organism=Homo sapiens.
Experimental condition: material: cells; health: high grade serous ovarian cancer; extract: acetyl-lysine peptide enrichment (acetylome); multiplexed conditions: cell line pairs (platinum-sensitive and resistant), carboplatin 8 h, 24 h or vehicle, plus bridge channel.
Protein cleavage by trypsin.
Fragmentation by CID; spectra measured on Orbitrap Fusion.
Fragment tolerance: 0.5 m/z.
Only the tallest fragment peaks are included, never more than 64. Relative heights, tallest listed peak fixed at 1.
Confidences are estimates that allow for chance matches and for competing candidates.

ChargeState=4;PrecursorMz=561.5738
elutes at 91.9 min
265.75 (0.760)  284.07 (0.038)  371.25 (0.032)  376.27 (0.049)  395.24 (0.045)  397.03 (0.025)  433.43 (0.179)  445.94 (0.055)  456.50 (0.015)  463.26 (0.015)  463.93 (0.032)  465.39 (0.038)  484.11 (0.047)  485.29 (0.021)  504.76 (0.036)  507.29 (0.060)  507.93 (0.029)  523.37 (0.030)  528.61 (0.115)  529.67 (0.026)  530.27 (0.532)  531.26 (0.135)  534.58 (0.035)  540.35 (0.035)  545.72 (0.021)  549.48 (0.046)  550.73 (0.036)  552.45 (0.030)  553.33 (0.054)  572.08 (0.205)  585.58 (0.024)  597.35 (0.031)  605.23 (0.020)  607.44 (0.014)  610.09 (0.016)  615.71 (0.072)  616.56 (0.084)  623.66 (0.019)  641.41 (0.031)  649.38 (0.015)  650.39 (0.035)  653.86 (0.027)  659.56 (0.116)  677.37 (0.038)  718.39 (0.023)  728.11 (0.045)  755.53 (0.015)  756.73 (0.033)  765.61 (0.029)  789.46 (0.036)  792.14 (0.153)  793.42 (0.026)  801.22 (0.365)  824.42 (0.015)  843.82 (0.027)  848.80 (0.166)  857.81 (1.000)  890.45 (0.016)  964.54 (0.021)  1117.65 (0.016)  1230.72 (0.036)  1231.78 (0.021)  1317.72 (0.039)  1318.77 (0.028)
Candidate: [TMT6plex]-DIM[Oxidation]LATGK[Acetyl]LSPDAIPGK[TMT6plex]
Chance of being right: 99%
PTMs: a TMT 6/10/11-plex tag on the N-terminus, oxidation on M3, acetylation on K8 and a TMT 6/10/11-plex tag on K17
Calculated mass: 2242.2649 Da
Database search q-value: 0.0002
Protein: Fatty acid synthase (FASN, P49327)
Residues: 1575-1591
Residues whose order the peaks leave open: D1-L4, G7-K8, P11-D12
What each peak is:
857.81,b(14)(2+)
265.75,y(3)(2+)
530.27,y(3)
801.22,b(13)(2+)
433.43,y(2)
848.80,b(14)-H2O(2+)
792.14,b(13)-H2O(2+)
531.26,y(3)+i
659.56,b(10)(2+)
507.29,y(8)(2+)
376.27,y(1)
728.11,y(12)(2+)
1317.72,b(10)
677.37,y(11)(2+)
1230.72,b(9)
789.46,b(5)
463.93,y(7)(2+)
765.61,b(12)(2+)
1318.77,b(10)+i
718.39,b(4)
1231.78,b(9)+i
890.45,b(6)
1117.65,b(8)